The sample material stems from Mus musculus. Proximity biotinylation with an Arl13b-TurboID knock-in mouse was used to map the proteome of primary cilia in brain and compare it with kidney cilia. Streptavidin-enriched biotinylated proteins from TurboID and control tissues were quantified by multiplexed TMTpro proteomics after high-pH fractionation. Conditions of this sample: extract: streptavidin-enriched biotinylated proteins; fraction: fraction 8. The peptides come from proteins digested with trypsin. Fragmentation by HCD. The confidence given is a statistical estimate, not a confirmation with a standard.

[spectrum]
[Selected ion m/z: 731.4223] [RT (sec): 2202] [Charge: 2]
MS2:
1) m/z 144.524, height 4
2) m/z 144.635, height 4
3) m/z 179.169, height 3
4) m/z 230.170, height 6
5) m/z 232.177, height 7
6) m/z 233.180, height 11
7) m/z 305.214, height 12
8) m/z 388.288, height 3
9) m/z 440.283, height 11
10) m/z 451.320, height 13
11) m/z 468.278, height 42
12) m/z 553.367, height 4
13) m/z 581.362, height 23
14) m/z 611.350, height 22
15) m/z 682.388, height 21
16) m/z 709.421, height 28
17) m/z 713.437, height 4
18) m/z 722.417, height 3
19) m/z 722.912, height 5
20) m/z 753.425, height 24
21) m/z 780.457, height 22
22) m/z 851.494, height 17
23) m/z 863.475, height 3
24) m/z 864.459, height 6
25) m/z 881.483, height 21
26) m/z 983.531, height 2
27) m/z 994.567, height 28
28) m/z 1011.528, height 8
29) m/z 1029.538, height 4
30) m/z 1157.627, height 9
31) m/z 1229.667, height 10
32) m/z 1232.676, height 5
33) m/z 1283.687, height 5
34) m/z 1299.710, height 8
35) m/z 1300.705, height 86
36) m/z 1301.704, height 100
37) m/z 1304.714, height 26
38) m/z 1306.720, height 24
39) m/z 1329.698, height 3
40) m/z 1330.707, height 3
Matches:
* [TMTpro]-YIQAAC[Carbamidomethyl]K[TMTpro]: very strong
Mods: a TMTpro tag on the N-terminus, carbamidomethylation on C6 and a TMTpro tag on K7
Chemical formula: C53[13C]14H110N12[15N]4O17S
Precursor mass error: -0.4 ppm
Bond coverage: 6 of 6
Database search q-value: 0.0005
Observed mass: 1460.830 Da
Order not shown by the fragments: none
Ion assignments:
305.214 → intact tag
440.283 → a1
451.320 → y1
468.278 → b1
553.367 → a2
581.362 → b2
611.350 → y2
682.388 → y3
709.421 → b3
722.417 → precursor-H2O++
722.912 → precursor-NH3++
753.425 → y4
780.457 → b4
851.494 → b5
864.459 → y5-NH3
881.483 → y5
983.531 → a6
994.567 → y6
1011.528 → b6